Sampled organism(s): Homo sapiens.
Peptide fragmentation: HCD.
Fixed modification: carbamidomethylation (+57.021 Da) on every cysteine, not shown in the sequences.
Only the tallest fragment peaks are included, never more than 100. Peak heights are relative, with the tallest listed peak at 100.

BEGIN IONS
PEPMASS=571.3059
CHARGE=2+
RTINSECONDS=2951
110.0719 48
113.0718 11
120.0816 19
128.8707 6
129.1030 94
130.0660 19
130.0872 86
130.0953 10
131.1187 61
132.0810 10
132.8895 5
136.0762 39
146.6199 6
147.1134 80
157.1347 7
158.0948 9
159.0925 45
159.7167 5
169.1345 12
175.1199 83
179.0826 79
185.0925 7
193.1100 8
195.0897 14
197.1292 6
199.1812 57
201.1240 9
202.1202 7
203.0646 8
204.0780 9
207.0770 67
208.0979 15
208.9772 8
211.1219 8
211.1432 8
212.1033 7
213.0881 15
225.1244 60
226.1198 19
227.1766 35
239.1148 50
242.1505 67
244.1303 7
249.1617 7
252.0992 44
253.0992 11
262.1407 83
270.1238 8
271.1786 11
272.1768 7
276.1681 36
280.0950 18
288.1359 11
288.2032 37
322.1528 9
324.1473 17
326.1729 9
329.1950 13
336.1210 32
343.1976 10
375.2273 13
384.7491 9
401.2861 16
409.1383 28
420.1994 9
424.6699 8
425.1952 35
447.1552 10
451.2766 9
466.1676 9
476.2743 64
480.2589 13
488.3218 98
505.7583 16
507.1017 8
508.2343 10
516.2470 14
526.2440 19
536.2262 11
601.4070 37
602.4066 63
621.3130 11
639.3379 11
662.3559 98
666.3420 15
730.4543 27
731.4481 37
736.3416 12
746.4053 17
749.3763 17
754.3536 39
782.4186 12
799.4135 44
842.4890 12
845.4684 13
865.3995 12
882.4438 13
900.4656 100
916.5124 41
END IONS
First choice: LQTHWTLDK [very high, 99%]
Modifications: none
Calculated monoisotopic mass: 1140.5928 Da
Share of listed intensity explained: 40%
Backbone bonds with an ion: 7 of 8
Protein match: Fermitin family homolog 3 (FERMT3, Q86UX7)
Location: 74-82
Neutral mass: 1140.597 Da
Order not shown by the fragments: L1-Q2
Assigned peaks:
  147.1134 y1
  262.1407 y2
  375.2273 y3
  476.2743 y4
  662.3559 y5
  799.4135 y6
  900.4656 y7
  242.1505 b2
  343.1976 b3
  480.2589 b4
  666.3420 b5
  129.1030 y1-H2O
  130.0872 y1-NH3
  244.1303 y2-H2O
  882.4438 y7-H2O
  505.7583 y8-H2O++
  225.1244 b2-NH3
  326.1729 b3-NH3
  749.3763 b6-H2O
  425.1952 internal-THW
  516.2470 internal-WTLD
  526.2440 internal-THWT
  110.0719 immonium H
  159.0925 immonium W